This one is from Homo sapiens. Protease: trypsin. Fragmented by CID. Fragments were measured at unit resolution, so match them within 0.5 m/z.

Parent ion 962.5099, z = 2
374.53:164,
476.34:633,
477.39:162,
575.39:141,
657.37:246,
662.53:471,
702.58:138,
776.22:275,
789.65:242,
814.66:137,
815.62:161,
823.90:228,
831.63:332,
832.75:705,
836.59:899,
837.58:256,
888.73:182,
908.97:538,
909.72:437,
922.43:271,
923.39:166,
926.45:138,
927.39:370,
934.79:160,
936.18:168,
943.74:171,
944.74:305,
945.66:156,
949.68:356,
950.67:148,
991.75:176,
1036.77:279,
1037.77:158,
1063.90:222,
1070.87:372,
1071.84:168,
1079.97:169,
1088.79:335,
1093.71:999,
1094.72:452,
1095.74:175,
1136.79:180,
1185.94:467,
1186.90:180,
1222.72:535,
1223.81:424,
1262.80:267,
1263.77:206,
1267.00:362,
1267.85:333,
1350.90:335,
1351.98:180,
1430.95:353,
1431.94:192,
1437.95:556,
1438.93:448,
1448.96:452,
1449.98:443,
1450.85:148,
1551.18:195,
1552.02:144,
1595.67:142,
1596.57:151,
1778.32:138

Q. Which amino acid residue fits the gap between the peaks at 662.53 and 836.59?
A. With a residue mass of 174.05, cysteine (C) with propionamide matches the gap of 174.06.

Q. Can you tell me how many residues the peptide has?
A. Length: 17 residues.

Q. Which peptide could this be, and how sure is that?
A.
  FIILSQEGSLC[+71.0371]SVSIEK 90%

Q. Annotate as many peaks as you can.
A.
ion	m/z
b3	374.53
y4	476.34
y4 isotope	477.39
y5	575.39
y6	662.53
b6	702.58
y14++	776.22
b7-NH3	814.66
b7	831.63
y15++	832.75
y7	836.59
y7 isotope	837.58
b8	888.73
y8	949.68
y8 isotope	950.67
y9	1036.77
y9 isotope	1037.77
b10	1088.79
y10	1093.71
y10 isotope	1094.72
y11	1222.72
y11 isotope	1223.81
b11	1262.80
b11 isotope	1263.77
y12	1350.90
y12 isotope	1351.98
y13	1437.95
y13 isotope	1438.93
b13	1448.96
b13 isotope	1449.98